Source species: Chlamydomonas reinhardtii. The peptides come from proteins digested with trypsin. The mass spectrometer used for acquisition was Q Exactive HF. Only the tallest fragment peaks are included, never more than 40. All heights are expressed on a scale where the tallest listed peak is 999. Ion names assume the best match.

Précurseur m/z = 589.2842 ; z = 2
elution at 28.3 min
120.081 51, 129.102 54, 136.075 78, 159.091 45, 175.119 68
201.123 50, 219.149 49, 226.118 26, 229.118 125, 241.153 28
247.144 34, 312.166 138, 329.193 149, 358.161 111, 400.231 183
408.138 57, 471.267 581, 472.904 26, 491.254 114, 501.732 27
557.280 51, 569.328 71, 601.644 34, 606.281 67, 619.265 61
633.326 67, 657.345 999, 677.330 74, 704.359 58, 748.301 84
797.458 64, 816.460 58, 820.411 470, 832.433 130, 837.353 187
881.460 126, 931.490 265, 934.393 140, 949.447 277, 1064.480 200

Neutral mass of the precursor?
In daltons, 1176.554, from (m/z − 1.00728) × 2.

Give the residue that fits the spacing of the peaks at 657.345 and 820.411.
The two peaks differ by 163.066; this matches tyrosine (Y), residue mass 163.063.

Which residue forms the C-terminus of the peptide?
The residue is arginine (R).

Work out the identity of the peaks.
175.119,y1
329.193,y3
400.231,y4
471.267,y5
657.345,y6
820.411,y7
949.447,y8
1064.480,y9
229.118,b2
358.161,b3
312.166,y3-17
201.123,a2
226.118,int APG
408.138,int DEY
136.075,Y immonium
159.091,W immonium

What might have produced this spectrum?
* LDEYWAAPGR, probability 0.99

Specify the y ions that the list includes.
y1, y3, y4, y5, y6, y7, y8 and y9.

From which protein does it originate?
Uncharacterized protein (CHLRE_03g164700v5, A0A2K3DWN5), residues 306 to 315.

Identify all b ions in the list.
b2 and b3.

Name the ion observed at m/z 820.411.
m/z 820.411, ion y7, the last 7 residues (YWAAPGR), charge 1+.